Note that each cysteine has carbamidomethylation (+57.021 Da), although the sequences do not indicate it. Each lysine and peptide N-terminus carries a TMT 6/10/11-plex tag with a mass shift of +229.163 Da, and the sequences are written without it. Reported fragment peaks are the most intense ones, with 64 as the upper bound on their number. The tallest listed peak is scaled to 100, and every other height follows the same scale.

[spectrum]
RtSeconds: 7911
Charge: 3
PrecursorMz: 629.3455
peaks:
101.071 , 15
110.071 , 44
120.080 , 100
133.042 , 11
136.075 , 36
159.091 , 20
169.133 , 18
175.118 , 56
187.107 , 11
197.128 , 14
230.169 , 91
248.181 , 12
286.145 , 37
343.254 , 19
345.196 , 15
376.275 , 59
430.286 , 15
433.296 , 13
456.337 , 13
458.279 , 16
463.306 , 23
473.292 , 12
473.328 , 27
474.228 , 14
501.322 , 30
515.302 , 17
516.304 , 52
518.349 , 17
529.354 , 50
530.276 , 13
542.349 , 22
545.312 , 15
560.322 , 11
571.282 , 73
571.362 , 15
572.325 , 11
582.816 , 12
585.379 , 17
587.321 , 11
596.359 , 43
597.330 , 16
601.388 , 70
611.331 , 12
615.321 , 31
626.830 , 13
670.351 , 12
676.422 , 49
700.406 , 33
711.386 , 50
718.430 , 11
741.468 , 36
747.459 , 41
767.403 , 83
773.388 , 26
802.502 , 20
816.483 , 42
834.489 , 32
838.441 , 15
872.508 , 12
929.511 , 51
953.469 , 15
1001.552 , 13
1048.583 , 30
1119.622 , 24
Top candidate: LSVFASVDAPVPPSDR
Certainty: 0.99
Chemical formula: C82[13C]4H137N20[15N]O26
Theoretical neutral mass: 1885.0148 Da
Intensity explained: 43%
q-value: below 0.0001
Source protein: Pitrilysin metalloproteinase 1 (PITRM1, A0ABI7Z466)
Neutral mass: 1885.015 Da
Residues whose order the peaks leave open: P13-D15
Assignments:
- 120.080: immonium F
- 175.118: y1
- 230.169: tag ion
- 286.145: y5++
- 343.254: b1
- 430.286: b2
- 474.228: y4
- 529.354: b3
- 571.282: y5
- 670.351: y6
- 676.422: b4
- 747.459: b5
- 767.403: y7
- 816.483: b6-H2O
- 834.489: b6
- 838.441: y8
- 953.469: y9
- 1048.583: b8
- 1119.622: b9

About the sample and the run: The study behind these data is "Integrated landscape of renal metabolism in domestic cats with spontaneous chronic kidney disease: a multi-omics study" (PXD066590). Taxonomy: Felis catus. Conditions of this sample: material: kidney cortex. Digested with trypsin. Mass spectrometer: Orbitrap Fusion Lumos.